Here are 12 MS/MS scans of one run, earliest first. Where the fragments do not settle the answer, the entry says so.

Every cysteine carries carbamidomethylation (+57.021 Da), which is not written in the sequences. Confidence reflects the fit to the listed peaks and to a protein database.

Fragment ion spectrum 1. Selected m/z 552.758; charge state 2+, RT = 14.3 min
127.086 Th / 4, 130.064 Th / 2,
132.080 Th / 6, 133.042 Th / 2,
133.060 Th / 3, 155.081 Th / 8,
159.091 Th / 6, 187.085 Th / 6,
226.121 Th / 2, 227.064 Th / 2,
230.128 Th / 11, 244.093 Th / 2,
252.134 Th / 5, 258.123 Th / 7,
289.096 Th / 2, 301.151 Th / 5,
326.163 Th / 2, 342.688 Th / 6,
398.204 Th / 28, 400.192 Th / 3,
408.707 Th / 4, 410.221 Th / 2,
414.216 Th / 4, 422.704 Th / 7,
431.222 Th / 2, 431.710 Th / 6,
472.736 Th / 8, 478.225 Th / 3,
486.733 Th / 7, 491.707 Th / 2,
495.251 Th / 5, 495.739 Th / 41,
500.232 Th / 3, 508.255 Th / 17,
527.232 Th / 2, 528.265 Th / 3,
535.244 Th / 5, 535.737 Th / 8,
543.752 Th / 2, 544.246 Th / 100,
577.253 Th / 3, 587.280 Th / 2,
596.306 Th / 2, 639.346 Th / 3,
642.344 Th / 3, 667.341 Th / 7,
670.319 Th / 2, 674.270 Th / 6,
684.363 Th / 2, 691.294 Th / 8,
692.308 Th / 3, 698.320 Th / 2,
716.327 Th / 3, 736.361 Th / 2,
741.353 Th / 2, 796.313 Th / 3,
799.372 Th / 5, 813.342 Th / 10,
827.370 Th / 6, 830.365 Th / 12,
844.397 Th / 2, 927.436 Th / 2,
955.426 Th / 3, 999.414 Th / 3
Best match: AWRNRCQN
Reliability: probable
Matched intensity: 48%
From protein: Lysozyme C (LYZ, P61626)
Matched peaks:
133.04  immonium C(cam)
133.06  y1
159.09  immonium W
230.13  a2
244.09  y2-NH3
258.12  b2
289.10  int. CQ
342.69  b5 2+
422.70  b6 2+
478.23  b7-NH3 2+
486.73  b7 2+
528.27  b4
543.75  prec-H2O 2+
544.25  prec-NH3 2+
577.25  y4
587.28  int. RNRC
667.34  b5-NH3
674.27  y5-NH3
684.36  b5
691.29  y5
827.37  b6-NH3
830.37  y6-NH3
844.40  b6
955.43  b7-NH3

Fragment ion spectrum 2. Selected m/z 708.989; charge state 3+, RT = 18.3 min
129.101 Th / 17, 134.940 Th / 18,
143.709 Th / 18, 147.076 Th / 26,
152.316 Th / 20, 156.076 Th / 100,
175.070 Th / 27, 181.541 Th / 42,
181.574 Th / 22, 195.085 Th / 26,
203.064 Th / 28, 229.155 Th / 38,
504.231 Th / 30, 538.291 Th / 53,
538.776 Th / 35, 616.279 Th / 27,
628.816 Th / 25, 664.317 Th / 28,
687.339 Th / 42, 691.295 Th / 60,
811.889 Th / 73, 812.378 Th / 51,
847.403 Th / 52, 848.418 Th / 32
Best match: none found

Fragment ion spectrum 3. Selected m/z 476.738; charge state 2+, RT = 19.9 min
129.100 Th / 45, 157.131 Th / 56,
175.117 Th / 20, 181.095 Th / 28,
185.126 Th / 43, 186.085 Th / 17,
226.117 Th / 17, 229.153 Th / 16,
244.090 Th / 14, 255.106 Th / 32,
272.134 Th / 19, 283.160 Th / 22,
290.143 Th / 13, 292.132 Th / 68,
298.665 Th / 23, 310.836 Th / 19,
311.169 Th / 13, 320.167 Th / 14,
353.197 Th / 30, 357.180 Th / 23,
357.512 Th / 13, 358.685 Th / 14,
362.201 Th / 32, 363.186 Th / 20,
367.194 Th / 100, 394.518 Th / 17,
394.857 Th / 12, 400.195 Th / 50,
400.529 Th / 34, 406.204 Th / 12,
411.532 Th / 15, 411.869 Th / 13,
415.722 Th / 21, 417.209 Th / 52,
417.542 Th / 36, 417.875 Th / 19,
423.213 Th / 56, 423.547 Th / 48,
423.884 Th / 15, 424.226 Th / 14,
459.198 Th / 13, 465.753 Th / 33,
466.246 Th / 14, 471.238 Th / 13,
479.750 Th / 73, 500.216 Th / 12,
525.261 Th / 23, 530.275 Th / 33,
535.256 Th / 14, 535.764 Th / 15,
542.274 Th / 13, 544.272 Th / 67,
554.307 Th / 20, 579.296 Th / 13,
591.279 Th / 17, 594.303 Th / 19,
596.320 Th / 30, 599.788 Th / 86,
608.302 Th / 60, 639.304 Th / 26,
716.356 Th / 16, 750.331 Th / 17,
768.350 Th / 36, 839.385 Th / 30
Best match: LAENYKSQ
Reliability: probable
Matched intensity: 15%
From protein: Lactotransferrin (LTF, P02788)
Matched peaks:
157.13  a2
185.13  b2
362.20  y3
525.26  y4
591.28  b5
639.30  y5
750.33  y6-H2O
768.35  y6
839.39  y7

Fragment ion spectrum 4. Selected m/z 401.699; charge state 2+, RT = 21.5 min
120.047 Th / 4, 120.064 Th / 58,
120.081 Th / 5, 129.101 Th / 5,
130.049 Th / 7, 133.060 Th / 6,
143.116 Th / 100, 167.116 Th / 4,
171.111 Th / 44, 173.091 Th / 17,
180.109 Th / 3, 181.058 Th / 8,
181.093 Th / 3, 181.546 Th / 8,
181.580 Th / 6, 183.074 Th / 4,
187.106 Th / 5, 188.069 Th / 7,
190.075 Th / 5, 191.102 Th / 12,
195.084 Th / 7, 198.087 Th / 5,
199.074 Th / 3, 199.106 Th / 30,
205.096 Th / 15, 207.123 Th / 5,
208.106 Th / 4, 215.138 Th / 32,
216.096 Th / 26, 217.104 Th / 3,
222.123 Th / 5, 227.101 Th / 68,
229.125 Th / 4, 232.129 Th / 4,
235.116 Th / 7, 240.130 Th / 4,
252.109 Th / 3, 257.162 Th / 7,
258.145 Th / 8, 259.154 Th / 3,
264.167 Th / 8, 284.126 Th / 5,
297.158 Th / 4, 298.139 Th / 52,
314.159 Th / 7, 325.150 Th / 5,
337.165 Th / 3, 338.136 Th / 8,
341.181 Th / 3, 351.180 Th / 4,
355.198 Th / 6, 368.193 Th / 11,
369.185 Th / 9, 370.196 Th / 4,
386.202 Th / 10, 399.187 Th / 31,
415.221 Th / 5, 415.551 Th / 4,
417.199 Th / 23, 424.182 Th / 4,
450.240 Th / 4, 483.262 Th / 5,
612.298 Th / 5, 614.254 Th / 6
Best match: AVSQPEAT
Reliability: probable
Matched intensity: 66%
From protein: Lactotransferrin (LTF, P02788)
Matched peaks:
120.06  y1
143.12  a2
171.11  b2
173.09  y2-H2O
187.11  int. VS
191.10  y2
198.09  int. SQ-H2O
199.11  int. PE-CO
216.10  int. SQ
227.10  int. PE
240.13  b3-H2O
258.15  b3
298.14  int. PEA
368.19  b4-H2O
386.20  b4
399.19  y4-H2O
417.20  y4
483.26  b5
612.30  b6

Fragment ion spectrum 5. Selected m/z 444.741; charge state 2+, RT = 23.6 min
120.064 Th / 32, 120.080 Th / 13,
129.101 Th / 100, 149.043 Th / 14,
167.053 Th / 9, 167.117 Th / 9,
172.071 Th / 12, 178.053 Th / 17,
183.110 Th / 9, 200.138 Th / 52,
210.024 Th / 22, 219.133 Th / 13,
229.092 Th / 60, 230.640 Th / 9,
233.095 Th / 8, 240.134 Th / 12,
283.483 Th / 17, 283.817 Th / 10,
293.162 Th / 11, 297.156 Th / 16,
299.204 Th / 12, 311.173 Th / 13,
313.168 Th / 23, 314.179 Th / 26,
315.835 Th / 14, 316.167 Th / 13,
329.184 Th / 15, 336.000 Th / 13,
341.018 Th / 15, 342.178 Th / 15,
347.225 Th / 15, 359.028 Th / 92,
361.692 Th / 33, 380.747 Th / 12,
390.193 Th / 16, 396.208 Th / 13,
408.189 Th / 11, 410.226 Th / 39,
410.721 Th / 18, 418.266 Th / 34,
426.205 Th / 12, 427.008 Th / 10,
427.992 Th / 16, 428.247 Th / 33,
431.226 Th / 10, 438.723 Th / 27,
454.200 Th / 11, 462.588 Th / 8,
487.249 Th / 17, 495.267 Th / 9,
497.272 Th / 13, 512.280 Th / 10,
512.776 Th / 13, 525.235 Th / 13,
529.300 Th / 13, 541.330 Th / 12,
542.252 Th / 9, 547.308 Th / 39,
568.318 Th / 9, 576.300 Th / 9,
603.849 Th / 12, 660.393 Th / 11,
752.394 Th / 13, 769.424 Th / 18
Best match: GGNLEAKVT
Reliability: secure
Matched intensity: 29%
From protein: Lipocalin-1 (LCN1, P31025)
Matched peaks:
120.06  y1
219.13  y2
229.09  b3
314.18  a4
342.18  b4
347.23  y3
418.27  y4
428.25  int. EAKV
454.20  b5-NH3
525.24  b6-NH3
529.30  y5-H2O
542.25  b6
547.31  y5
660.39  y6
752.39  b8-NH3
769.42  b8

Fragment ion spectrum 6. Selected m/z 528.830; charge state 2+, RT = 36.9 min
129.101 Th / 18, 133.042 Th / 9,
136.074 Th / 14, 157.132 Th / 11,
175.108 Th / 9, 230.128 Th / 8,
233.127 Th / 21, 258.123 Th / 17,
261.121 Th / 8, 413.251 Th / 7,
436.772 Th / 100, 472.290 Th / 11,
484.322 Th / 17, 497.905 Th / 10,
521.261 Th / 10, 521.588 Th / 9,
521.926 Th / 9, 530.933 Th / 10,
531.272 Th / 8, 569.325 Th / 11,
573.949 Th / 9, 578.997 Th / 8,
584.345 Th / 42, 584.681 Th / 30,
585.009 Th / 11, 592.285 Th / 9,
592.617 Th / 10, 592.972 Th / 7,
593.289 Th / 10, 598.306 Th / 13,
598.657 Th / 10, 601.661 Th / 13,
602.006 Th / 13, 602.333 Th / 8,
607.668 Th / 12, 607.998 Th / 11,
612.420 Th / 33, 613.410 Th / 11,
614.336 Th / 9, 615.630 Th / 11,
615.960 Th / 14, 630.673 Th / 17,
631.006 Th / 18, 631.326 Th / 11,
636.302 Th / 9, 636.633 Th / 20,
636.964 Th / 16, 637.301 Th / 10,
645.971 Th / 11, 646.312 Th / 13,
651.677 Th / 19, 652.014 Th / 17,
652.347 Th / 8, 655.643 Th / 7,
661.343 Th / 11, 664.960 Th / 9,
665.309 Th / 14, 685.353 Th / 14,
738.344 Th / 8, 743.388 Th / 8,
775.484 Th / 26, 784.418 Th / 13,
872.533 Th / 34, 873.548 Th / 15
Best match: LAPYKLRPV
Reliability: probable
Matched intensity: 27%
From protein: Lactotransferrin (LTF, P02788)
Matched peaks:
136.07  immonium Y
157.13  a2
413.25  b7-NH3 2+
436.77  y7 2+
472.29  y8 2+
484.32  y4
612.42  y5
775.48  y6
872.53  y7

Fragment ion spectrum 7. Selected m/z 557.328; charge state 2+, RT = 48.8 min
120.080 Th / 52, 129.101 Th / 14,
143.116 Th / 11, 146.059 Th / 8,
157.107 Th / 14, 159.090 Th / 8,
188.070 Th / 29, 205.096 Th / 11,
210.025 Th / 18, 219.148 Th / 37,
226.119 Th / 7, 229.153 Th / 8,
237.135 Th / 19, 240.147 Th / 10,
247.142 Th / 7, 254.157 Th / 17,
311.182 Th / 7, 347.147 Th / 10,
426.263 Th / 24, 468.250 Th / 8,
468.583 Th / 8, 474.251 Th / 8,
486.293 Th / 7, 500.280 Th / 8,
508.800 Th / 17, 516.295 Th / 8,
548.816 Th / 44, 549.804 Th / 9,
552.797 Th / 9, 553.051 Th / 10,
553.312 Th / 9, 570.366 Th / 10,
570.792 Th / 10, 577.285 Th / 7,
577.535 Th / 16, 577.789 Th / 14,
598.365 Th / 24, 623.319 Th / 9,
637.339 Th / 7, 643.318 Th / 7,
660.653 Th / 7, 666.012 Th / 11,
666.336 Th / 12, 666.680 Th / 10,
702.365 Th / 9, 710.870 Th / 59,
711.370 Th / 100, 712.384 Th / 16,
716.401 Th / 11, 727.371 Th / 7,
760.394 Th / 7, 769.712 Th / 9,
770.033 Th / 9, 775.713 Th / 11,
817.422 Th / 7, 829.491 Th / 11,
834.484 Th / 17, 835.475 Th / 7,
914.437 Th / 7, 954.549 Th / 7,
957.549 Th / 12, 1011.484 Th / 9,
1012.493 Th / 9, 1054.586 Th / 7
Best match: RQLSLPRFP
Reliability: probable
Matched intensity: 22%
From protein: Proline-rich protein 4 (PRR4, Q16378)
Matched peaks:
120.08  immonium F
426.26  b7 2+
468.25  b4-NH3
516.30  y4
548.82  prec-NH3 2+
570.37  a5
598.37  b5
716.40  y6
829.49  y7
957.55  y8

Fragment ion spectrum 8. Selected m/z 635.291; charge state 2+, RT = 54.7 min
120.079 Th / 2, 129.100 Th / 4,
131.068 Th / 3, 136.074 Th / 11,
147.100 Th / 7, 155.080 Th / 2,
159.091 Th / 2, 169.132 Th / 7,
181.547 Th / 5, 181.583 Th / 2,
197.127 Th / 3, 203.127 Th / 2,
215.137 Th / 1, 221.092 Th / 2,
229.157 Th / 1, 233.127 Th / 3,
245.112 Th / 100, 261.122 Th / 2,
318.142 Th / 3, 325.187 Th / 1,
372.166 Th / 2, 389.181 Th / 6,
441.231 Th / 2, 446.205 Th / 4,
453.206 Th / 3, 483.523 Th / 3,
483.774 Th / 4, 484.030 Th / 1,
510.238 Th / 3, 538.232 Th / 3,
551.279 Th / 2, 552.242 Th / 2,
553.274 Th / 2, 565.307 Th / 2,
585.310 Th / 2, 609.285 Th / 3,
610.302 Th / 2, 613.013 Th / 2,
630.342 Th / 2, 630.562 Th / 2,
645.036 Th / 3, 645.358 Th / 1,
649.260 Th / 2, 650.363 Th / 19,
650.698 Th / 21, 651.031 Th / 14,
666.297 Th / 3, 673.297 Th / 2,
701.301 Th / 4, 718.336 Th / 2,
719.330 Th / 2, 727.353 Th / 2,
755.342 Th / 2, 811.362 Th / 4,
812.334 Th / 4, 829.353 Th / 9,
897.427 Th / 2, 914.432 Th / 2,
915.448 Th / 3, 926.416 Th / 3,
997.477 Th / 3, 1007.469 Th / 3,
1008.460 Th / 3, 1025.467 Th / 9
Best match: YGYGPYQPVPE
Reliability: probable
Matched intensity: 58%
From protein: Statherin (STATH, P02808)
Matched peaks:
136.07  immonium Y
155.08  int. GP
169.13  int. PV-CO
197.13  int. PV
221.09  b2
233.13  int. PY-CO
245.11  y2
261.12  int. PY
318.14  int. YGP
325.19  int. QPV
389.18  int. PYQ
441.23  y4
446.21  int. GPYQ
510.24  a5
538.23  b5
551.28  y5-H2O
673.30  a6
701.30  b6
812.33  b7-NH3
829.35  b7
926.42  b8
997.48  a9
1007.47  b9-H2O
1008.46  b9-NH3
1025.47  b9

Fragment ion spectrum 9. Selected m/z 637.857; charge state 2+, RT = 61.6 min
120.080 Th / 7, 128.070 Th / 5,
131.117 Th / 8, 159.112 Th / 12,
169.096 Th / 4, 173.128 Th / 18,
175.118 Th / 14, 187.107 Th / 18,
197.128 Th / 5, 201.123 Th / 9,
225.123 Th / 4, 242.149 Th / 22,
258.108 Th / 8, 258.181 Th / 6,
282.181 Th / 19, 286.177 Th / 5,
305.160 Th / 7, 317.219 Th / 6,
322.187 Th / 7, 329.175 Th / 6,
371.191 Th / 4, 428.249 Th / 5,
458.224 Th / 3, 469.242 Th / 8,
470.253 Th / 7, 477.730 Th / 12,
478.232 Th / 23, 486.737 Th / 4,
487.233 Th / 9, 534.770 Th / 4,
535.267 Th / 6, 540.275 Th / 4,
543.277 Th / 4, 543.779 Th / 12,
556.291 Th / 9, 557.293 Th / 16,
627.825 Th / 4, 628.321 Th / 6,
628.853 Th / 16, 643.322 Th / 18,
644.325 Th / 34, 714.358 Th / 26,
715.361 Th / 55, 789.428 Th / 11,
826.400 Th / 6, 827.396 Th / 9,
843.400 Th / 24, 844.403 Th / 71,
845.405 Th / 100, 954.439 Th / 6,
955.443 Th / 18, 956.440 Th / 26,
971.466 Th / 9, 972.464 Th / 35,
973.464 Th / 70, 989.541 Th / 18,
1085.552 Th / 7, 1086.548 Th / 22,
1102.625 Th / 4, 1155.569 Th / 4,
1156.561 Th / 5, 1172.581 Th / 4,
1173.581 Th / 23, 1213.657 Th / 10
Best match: no peptide assigned

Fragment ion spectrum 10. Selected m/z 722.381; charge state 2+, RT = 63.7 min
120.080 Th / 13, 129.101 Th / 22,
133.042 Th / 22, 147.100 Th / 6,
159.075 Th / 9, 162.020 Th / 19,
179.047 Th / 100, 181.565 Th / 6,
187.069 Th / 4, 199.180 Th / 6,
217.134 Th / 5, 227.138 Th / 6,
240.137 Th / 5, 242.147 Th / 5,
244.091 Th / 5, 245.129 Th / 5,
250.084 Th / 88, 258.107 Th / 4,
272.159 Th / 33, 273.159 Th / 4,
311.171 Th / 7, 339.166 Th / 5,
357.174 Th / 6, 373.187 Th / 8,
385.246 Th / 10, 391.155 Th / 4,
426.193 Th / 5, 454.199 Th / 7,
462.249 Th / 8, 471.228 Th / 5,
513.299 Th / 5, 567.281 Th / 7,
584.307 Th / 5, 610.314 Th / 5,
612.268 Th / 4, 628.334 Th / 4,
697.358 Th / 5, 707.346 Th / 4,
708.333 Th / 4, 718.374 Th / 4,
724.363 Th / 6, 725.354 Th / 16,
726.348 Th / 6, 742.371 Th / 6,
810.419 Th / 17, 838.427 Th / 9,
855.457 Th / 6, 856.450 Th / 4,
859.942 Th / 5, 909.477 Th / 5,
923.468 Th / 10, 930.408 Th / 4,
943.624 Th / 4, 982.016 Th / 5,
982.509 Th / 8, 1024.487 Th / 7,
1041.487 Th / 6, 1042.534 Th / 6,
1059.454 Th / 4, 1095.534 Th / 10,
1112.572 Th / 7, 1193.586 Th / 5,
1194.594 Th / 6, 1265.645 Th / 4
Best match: none found

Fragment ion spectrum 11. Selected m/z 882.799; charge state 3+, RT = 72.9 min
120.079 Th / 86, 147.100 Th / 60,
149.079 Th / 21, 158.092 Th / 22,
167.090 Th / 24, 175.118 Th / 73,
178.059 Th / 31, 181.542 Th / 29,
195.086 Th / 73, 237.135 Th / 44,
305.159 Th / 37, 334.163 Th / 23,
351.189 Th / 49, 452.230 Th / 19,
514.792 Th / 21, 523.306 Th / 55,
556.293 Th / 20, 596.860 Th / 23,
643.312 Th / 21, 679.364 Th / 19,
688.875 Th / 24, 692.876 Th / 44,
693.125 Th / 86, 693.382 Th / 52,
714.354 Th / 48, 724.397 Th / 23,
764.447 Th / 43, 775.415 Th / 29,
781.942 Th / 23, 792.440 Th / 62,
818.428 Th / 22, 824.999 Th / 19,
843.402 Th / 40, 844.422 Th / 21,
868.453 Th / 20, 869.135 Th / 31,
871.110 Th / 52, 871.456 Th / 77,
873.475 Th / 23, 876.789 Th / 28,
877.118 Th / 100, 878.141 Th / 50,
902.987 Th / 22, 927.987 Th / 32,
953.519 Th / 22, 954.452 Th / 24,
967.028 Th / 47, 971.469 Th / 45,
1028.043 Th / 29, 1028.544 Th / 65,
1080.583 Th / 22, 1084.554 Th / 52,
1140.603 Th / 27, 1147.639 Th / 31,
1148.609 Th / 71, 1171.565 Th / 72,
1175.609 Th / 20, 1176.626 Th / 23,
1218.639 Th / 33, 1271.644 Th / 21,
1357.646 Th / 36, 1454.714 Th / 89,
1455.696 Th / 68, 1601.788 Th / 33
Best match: no confident match

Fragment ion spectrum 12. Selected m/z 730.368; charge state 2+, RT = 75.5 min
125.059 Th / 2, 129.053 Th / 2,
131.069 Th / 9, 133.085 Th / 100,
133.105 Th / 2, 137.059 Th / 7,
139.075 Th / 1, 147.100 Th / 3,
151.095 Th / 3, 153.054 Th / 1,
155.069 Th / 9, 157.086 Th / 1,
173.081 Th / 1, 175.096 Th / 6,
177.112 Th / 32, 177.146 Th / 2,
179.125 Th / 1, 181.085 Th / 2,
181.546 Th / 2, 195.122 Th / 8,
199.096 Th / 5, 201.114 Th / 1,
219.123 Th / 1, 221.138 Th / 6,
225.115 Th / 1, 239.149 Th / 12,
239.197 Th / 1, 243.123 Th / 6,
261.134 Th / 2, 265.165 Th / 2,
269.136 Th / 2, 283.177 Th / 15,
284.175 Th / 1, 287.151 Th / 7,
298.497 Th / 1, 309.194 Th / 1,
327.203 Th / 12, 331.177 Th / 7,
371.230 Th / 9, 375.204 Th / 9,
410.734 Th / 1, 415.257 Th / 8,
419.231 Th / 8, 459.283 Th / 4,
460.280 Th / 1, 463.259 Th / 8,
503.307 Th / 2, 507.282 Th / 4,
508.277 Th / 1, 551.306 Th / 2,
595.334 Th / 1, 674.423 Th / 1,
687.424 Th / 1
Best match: no peptide assigned

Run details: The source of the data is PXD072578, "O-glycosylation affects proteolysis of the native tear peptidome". The sample was obtained from Homo sapiens. Conditions of this sample: material: tear fluid; extract: endogenous peptides (10 kDa filtrate). Digestion protocol: none (no protease). Tandem mass spectra were obtained on Orbitrap Eclipse by means of HCD fragmentation.